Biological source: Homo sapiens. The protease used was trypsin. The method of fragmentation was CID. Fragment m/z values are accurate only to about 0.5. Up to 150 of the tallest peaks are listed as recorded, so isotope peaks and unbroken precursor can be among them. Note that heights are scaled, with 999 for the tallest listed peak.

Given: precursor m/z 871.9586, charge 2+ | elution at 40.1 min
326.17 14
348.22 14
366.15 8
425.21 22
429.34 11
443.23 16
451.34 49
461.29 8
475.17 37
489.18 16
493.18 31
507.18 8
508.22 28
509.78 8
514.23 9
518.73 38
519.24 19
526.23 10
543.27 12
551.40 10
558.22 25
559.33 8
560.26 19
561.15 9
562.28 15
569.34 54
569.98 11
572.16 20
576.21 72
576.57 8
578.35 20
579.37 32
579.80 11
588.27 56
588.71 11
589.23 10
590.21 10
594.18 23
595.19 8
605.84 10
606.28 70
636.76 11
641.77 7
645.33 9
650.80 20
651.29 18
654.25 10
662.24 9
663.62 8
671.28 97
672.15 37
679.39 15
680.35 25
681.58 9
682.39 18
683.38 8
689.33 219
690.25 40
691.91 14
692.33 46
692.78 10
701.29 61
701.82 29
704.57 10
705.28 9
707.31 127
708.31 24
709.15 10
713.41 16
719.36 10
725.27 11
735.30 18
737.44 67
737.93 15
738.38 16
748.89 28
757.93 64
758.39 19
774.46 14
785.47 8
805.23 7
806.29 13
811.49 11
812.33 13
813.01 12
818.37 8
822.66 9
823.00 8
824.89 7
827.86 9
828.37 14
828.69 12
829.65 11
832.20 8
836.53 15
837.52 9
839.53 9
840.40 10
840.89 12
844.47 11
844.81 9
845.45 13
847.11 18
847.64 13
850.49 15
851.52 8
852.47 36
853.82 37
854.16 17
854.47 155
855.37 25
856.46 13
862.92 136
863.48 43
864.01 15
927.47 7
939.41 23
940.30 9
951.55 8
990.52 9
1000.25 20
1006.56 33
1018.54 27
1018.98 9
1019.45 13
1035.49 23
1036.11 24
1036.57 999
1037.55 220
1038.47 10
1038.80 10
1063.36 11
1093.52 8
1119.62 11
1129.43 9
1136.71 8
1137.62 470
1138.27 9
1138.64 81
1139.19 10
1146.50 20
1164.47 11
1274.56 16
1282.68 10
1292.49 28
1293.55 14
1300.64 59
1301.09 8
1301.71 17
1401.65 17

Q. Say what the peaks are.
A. 425.21 is b4-H2O | 451.34 is y1 | 518.73 is y7(2+) | 569.34 is y8(2+) | 579.37 is y2 | 588.27 is b5-H2O | 606.28 is b5 | 680.35 is y3 | 689.33 is b6-H2O | 690.25 is b6-H2O M+1 | 701.29 is y10(2+) | 707.31 is b6 | 708.31 is b6 M+1 | 737.44 is y4 | 748.89 is y11-H2O(2+) | 757.93 is y11(2+) | 852.47 is y5 | 862.92 is precursor-H2O(2+) | 939.41 is y6 | 940.30 is y6 M+1 | 1006.56 is b9 | 1018.54 is y7-H2O | 1035.49 is a10 | 1036.57 is y7 | 1037.55 is y7 M+1 | 1137.62 is y8 | 1146.50 is b11-H2O | 1292.49 is b12 | 1293.55 is b12 M+1 | 1300.64 is y9

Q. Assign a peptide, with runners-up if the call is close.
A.
1. VEITYTPSDGTQK(tmtpro) - 99%